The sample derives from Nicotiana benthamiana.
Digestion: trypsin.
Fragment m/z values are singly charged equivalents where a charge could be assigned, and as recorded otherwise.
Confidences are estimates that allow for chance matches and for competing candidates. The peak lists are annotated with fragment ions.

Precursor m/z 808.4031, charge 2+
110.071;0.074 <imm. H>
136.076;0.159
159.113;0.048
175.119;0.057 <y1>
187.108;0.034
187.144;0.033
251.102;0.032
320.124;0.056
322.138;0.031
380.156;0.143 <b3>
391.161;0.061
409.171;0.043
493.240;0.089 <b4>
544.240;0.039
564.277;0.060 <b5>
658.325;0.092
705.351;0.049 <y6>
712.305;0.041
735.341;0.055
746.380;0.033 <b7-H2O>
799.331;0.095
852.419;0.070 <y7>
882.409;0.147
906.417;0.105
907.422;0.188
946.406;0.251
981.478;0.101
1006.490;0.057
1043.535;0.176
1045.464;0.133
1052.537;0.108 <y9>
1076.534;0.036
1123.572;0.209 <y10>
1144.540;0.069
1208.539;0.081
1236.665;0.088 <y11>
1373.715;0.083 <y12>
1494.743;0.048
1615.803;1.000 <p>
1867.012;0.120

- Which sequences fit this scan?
  (ac)-AEHLASIFGTEKDR
Probability: 0.90
Next best: none in contention

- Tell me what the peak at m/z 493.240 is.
  mz=493.240; ion=b4; description=the first 4 residues (AEHL), charge 1+

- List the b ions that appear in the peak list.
  b3, b4 and b5.

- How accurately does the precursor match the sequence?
  Taking 808.4074 as the calculated m/z, the error equals -5.3 ppm.